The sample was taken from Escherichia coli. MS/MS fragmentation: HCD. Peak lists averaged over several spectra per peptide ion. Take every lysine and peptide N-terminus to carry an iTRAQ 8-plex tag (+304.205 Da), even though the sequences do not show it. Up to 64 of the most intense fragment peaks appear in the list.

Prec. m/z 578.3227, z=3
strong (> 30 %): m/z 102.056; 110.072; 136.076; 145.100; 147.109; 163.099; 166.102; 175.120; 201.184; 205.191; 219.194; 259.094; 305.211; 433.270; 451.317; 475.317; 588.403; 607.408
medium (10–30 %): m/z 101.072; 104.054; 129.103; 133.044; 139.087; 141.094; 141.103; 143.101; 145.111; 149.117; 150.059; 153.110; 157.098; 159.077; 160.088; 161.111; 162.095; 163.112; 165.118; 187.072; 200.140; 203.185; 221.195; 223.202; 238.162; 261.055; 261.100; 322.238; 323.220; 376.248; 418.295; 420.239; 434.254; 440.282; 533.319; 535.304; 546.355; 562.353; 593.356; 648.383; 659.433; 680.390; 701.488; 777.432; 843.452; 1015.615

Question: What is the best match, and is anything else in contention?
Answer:
* ETLEIYSPLAHR - 99%

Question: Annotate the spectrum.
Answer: E immonium at 102.056; H immonium at 110.072; Y immonium at 136.076; y1 at 175.120; cleaved tag at 305.211; b1 at 434.254; b2 at 535.304; y5 at 593.356; b3 at 648.383; y6 at 680.390; b4 at 777.432; y7 at 843.452

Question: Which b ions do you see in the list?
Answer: b1, b2, b3 and b4.

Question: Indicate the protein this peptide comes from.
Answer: Bifunctional (p)ppGpp synthase/hydrolase SpoT (spoT, P0AG24), residues 161 to 172.

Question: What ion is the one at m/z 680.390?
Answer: The peak at m/z 680.390 is assigned to y6, which represents the last 6 residues (SPLAHR), charge 1+.

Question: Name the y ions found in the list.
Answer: y1, y5, y6 and y7.